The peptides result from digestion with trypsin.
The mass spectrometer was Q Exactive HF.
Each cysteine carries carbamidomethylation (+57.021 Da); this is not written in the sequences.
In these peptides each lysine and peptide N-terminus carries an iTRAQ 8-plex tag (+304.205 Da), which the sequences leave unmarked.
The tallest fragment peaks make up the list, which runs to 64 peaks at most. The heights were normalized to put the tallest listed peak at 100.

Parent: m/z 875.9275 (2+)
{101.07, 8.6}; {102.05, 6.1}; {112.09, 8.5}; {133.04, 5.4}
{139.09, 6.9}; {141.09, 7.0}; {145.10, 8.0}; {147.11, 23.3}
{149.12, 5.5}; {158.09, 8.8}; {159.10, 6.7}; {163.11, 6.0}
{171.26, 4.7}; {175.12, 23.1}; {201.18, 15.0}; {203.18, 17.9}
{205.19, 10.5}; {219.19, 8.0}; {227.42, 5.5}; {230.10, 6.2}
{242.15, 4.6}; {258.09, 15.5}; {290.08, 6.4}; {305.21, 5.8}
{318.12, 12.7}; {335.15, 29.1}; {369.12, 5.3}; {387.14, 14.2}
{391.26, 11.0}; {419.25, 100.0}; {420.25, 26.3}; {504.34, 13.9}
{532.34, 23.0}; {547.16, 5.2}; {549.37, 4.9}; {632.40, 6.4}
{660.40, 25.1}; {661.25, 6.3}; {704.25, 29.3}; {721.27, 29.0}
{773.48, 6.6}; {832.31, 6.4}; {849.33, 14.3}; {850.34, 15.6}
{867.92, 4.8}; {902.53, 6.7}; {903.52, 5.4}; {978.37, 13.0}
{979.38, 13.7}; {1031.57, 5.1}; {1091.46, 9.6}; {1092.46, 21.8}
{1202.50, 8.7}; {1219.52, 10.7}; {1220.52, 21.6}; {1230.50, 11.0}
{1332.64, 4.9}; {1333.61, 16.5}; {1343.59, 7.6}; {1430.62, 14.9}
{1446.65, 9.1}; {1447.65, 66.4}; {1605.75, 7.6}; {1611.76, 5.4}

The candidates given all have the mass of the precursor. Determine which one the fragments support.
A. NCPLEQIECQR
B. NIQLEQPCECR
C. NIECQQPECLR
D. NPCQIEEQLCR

B, peptide NIQLEQPCECR. Matching b and y ions: 2 for A, 12 for B, 4 for C and 3 for D.

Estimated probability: 0.99
Fragment annotation: 175.12 y(1) | 335.15 y(2) | 721.27 y(5) | 849.33 y(6) | 978.37 y(7) | 1091.46 y(8) | 1219.52 y(9) | 419.25 b(1) | 532.34 b(2) | 660.40 b(3) | 773.48 b(4) | 902.53 b(5) | 158.09 y(1)-NH3 | 318.12 y(2)-NH3 | 704.25 y(5)-NH3 | 832.31 y(6)-NH3 | 1202.50 y(9)-NH3 | 391.26 a(1) | 504.34 a(2) | 632.40 a(3) | 230.10 int PC-CO | 242.15 int IQ | 258.09 int PC | 290.08 int CE | 547.16 int PCEC | 101.07 immonium Q | 102.05 immonium E | 112.09 immonium R-NH3 | 133.04 immonium C(cam) | 305.21 whole tag | 850.34 y(6)+i | 979.38 y(7)+i